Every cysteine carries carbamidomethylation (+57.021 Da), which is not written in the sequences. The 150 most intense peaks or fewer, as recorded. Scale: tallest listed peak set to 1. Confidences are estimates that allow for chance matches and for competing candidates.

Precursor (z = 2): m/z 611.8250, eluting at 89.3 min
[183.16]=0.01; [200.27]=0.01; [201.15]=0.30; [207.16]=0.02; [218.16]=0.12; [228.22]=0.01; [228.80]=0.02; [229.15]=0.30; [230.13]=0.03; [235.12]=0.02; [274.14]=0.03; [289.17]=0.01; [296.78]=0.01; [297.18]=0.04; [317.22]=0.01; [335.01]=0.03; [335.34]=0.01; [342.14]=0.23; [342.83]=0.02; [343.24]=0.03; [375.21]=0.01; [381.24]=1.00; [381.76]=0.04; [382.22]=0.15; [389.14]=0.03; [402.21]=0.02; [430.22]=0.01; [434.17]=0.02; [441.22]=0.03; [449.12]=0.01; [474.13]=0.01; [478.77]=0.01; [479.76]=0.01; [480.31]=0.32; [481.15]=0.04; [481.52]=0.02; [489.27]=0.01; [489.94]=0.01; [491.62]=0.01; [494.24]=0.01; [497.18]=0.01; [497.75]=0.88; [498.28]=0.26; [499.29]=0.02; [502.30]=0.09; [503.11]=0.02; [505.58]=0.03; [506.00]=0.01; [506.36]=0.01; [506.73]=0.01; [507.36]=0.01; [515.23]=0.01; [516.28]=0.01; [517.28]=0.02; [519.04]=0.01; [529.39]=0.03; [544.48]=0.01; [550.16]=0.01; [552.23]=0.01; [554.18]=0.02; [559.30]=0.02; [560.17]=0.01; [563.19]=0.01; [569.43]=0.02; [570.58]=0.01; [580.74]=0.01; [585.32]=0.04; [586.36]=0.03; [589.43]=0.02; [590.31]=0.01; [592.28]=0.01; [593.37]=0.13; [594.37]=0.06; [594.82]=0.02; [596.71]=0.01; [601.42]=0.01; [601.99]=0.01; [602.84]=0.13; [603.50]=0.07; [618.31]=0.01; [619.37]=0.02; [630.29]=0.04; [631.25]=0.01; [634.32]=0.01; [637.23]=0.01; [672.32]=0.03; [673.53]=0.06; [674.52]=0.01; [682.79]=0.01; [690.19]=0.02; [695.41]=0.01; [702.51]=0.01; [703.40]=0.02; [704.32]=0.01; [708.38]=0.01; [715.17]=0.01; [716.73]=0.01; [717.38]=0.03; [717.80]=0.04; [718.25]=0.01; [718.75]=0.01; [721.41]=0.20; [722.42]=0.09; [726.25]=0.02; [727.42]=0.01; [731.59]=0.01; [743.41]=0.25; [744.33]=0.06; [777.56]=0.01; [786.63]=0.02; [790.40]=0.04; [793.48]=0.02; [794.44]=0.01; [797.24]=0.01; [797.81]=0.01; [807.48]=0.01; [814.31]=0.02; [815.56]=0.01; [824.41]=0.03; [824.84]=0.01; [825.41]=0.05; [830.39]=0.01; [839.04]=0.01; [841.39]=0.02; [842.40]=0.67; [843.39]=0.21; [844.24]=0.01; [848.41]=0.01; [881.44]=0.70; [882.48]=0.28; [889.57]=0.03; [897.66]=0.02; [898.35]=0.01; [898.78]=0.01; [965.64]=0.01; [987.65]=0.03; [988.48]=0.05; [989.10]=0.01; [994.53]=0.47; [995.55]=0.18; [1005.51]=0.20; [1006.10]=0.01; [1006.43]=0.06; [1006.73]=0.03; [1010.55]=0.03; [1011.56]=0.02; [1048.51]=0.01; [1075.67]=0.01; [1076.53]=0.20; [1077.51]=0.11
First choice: DIICQIVYAK, 99%
Error: -6.0 ppm
Matched intensity: 76%
Cleavages seen: 8 of 9
Source protein: Large ribosomal subunit protein uL18 C-terminal eukaryotes domain-containing protein (AB1Y20_023237, A0AB34JFM4)
Location: 59-68
Protein's organism: Prymnesium parvum
Annotation: 201.15 [a2 or y2-NH3], 218.16 [y2], 229.15 [b2], 297.18 [y5^2], 342.14 [b3], 381.24 [y3], 441.22 [y7^2], 480.31 [y4], 481.15 [y4 13C], 497.75 [y8^2], 502.30 [b4], 503.11 [b4 13C], 593.37 [y5], 594.37 [y5 13C], 602.84 [prec-H2O^2], 630.29 [b5], 631.25 [b5 13C], 703.40 [y6-H2O], 704.32 [y6-H2O 13C], 721.41 [y6], 722.42 [y6 13C], 743.41 [b6], 744.33 [b6 13C], 824.41 [b7-H2O], 825.41 [b7-NH3], 842.40 [b7], 843.39 [b7 13C], 881.44 [y7], 882.48 [y7 13C], 988.48 [b8-NH3], 994.53 [y8], 995.55 [y8 13C], 1005.51 [b8], 1076.53 [b9], 1077.51 [b9 13C]

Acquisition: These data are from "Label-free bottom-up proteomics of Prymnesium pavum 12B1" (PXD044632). Sampled organism(s): Prymnesium parvum. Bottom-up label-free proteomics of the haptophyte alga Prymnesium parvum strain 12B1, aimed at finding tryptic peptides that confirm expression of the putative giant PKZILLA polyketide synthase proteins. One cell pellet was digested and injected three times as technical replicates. Sample details: strain: 12B1; material: lyophilized cell pellet; extract: tryptic peptides (urea/SDS lysate). The digestion used trypsin. Run on Orbitrap Fusion, fragmented with CID. Fragment masses are of low resolution, good to about 0.5 m/z.